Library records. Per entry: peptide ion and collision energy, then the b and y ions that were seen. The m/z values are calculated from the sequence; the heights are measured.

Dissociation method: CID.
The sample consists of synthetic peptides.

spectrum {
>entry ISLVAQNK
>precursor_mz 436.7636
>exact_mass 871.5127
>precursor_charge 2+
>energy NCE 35
   peak_mz  Intensity        Ion
--------------------------------
   147.113          9       y(1)
   201.123        309       b(2)
   261.156         45       y(2)
   280.164          2     y(5)++
   314.207        108       b(3)
   336.706        219     y(6)++
   380.222         18     y(7)++
   389.214        126       y(3)
   413.276        309       b(4)
   460.251        712       y(4)
   484.313         62       b(5)
   559.320        641       y(5)
   612.372         32       b(6)
   672.404        999       y(6)
   726.414         13       b(7)
   759.436        304       y(7)
}

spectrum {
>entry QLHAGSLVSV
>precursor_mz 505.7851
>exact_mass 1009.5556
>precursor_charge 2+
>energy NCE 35
   peak_mz  Intensity        Ion
--------------------------------
   205.118        571       y(2)
   242.150          7       b(2)
   254.137          1     b(5)++
   304.187         54       y(3)
   354.195         15     b(7)++
   379.209         21       b(3)
   385.214          1     y(8)++
   403.730        162     b(8)++
   417.271         20       y(4)
   441.756          2     y(9)++
   447.246        710     b(9)++
   450.246         11       b(4)
   507.267          1       b(5)
   561.324         10       y(6)
   594.299         27       b(6)
   632.361         16       y(7)
   707.383        143       b(7)
   769.420         18       y(8)
   806.452        999       b(8)
   882.504          2       y(9)
   893.484         64       b(9)
}

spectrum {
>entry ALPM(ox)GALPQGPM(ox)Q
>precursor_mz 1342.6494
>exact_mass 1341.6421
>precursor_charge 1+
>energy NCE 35
   peak_mz  Intensity        Ion
--------------------------------
   391.165          7       y(3)
   429.217          1       b(4)
   448.186         29       y(4)
   486.238          8       b(5)
   557.275          7       b(6)
   576.245          5       y(5)
   670.359         45       b(7)
   673.297        999       y(6)
   767.412          9       b(8)
   786.381         96       y(7)
   857.419         10       y(8)
   895.471        128       b(9)
   914.440         33       y(9)
   952.492        103      b(10)
  1049.545          4      b(11)
  1061.475          5      y(10)
  1158.528        839      y(11)
  1196.580        104      b(12)
  1271.612          3      y(12)
}

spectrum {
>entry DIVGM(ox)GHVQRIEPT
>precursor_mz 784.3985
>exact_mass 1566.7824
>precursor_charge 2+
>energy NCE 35
   peak_mz  Intensity        Ion
--------------------------------
   328.187         10       b(3)
   346.161          7       y(3)
   363.666          3     b(7)++
   385.208          3       b(4)
   413.200         16     b(8)++
   421.740          4     y(7)++
   459.245          7       y(4)
   477.229          6     b(9)++
   490.270         16     y(8)++
   518.780         12     y(9)++
   532.244         25       b(5)
   555.280         44    b(10)++
   592.298         34    y(10)++
   611.822         99    b(11)++
   615.346         92       y(5)
   620.809         84    y(11)++
   670.343        365    y(12)++
   676.343        999    b(12)++
   724.869        938    b(13)++
   726.324        191       b(7)
   726.885        191    y(13)++
   743.405        207       y(6)
   825.392         70       b(8)
   842.473         44       y(7)
   953.451         52       b(9)
   979.532         21       y(8)
  1036.553         53       y(9)
  1109.552         23      b(10)
  1183.589         22      y(10)
  1222.636         99      b(11)
  1240.610         22      y(11)
  1339.679         10      y(12)
  1351.679        276      b(12)
  1448.731          4      b(13)
  1452.763          3      y(13)
}

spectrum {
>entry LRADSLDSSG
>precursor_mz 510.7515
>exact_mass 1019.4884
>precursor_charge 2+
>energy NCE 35
   peak_mz  Intensity        Ion
--------------------------------
   163.071        136       y(2)
   250.103        127       y(3)
   270.192         45       b(2)
   272.148         20     b(5)++
   341.230         15       b(3)
   365.130        107       y(4)
   386.203        117     b(7)++
   429.719        229     b(8)++
   454.209          5     y(9)++
   456.257        197       b(4)
   473.235        999     b(9)++
   478.214         45       y(5)
   543.289         56       b(5)
   565.246         37       y(6)
   656.373        366       b(6)
   680.273         11       y(7)
   751.310         56       y(8)
   771.400        549       b(7)
   858.432        622       b(8)
   907.412          2       y(9)
   945.464          5       b(9)
}

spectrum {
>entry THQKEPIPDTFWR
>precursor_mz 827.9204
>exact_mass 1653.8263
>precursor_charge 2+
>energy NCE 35
   peak_mz  Intensity        Ion
--------------------------------
   239.114         63       b(2)
   361.185         13     b(6)++
   361.198         13       y(2)
   367.172        136       b(3)
   411.201          5     y(6)++
   417.727          2     b(7)++
   466.253          4     b(8)++
   495.267         68       b(4)
   508.267         21       y(3)
   516.269          5     y(8)++
   574.291          3    b(10)++
   609.314        376       y(4)
   624.310        105       b(5)
   644.838         12    y(10)++
   708.867         85    y(11)++
   721.363         24       b(6)
   724.341         12       y(5)
   777.397         70    y(12)++
   821.394        191       y(6)
   834.447         39       b(7)
   931.500          4       b(8)
   934.478         20       y(7)
  1031.531        999       y(8)
  1046.526        146       b(9)
  1147.574         10      b(10)
  1160.573        298       y(9)
  1288.668        223      y(10)
  1294.643         11      b(11)
  1416.727         96      y(11)
  1480.722         26      b(12)
}

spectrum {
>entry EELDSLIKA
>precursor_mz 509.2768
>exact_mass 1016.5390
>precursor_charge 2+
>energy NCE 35
   peak_mz  Intensity        Ion
--------------------------------
   218.150        999       y(2)
   259.092         68       b(2)
   266.179          1     y(5)++
   331.234        317       y(3)
   372.177         12       b(3)
   380.234        122     y(7)++
   444.318        208       y(4)
   464.753        243     b(8)++
   487.203        188       b(4)
   531.350        316       y(5)
   574.235          6       b(5)
   646.377        362       y(6)
   687.320         22       b(6)
   759.461        153       y(7)
   800.404        192       b(7)
   888.504          3       y(8)
   928.499         16       b(8)
}

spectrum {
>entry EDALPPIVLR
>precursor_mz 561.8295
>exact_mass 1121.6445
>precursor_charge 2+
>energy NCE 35
   peak_mz  Intensity        Ion
--------------------------------
   175.119          3       y(1)
   245.077         14       b(2)
   288.203         16       y(2)
   299.208          9     y(5)++
   316.114        118       b(3)
   347.734        370     y(6)++
   387.271         41       y(3)
   404.276          6     y(7)++
   429.198        233       b(4)
   439.795          3     y(8)++
   497.308          1     y(9)++
   500.355          3       y(4)
   526.251          7       b(5)
   597.408         39       y(5)
   623.304          1       b(6)
   694.461        999       y(6)
   736.388          8       b(7)
   807.545         35       y(7)
   835.456          6       b(8)
   878.582         26       y(8)
   948.540          4       b(9)
   993.609          1       y(9)
}

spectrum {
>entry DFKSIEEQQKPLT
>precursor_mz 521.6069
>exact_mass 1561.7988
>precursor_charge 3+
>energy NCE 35
   peak_mz  Intensity        Ion
--------------------------------
   196.102          1     b(3)++
   233.150          4       y(2)
   263.103         55       b(2)
   293.682         16     y(5)++
   296.160          4     b(5)++
   330.202         51       y(3)
   357.711         63     y(6)++
   360.682         22     b(6)++
   391.198         40       b(3)
   422.232         43     y(7)++
   425.203         78     b(7)++
   458.297        164       y(4)
   486.753         20     y(8)++
   543.295         15     y(9)++
   553.262         98     b(9)++
   586.356        212       y(5)
   591.314         82       b(5)
   617.309        111    b(10)++
   650.859        107    y(11)++
   665.836         27    b(11)++
   714.414         91       y(6)
   720.356        135       b(6)
   722.378        999    b(12)++
   843.457         20       y(7)
   849.399         82       b(7)
   972.500          1       y(8)
   977.457         24       b(8)
  1105.516         20       b(9)
  1233.611          1      b(10)
  1300.711          1      y(11)
}

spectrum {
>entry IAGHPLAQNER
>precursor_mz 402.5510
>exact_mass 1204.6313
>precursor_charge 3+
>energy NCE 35
   peak_mz  Intensity        Ion
--------------------------------
   175.119          6       y(1)
   185.128         55       b(2)
   190.108          1     b(4)++
   209.606          2     y(3)++
   242.150          1       b(3)
   273.635          7     y(4)++
   295.176         24     b(6)++
   304.162          3       y(2)
   309.154          7     y(5)++
   330.695         17     b(7)++
   379.209         39       b(4)
   394.724         14     b(8)++
   414.222        130     y(7)++
   418.204         31       y(3)
   451.746          3     b(9)++
   476.262          8       b(5)
   482.752         17     y(8)++
   511.262        396     y(9)++
   516.267          6    b(10)++
   546.263         19       y(4)
   546.781        999    y(10)++
   589.346          5       b(6)
   617.300         57       y(5)
   660.383          6       b(7)
   730.384          1       y(6)
   788.441          1       b(8)
   827.437         46       y(7)
   902.484          1       b(9)
}